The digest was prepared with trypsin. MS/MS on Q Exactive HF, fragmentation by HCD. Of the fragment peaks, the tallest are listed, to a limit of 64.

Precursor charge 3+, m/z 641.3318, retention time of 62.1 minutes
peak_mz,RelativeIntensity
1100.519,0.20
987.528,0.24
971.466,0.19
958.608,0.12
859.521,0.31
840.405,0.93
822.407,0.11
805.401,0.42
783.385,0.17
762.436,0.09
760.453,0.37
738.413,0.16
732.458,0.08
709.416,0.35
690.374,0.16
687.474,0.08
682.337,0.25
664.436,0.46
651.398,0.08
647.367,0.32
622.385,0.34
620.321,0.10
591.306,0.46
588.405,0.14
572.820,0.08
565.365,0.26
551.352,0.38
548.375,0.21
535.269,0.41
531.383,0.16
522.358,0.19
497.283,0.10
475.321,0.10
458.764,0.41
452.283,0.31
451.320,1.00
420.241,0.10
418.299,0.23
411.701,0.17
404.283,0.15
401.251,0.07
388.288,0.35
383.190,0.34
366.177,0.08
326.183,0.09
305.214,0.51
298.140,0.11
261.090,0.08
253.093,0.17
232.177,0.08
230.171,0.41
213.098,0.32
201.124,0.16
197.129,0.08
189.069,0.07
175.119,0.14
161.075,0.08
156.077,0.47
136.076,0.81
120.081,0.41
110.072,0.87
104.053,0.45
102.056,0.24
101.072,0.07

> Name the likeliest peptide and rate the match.
#1 (tmtpro)-DDFTGMELSGNK(tmtpro) (prob. 99%)

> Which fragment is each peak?
y1 = 451.320, y2 = 565.365, y3 = 622.385, y4 = 709.416, b1 = 420.241, b2 = 535.269, b3 = 682.337, b4 = 783.385, b5 = 840.405, immonium E = 102.056, immonium M = 104.053, immonium F = 120.081, cleaved tag = 305.214

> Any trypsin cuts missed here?
It has none.

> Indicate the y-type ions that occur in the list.
y1, y2, y3 and y4.

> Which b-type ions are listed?
b1, b2, b3, b4 and b5.

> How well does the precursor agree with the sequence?
The calculated m/z is 641.3322, so the error is -0.7 ppm.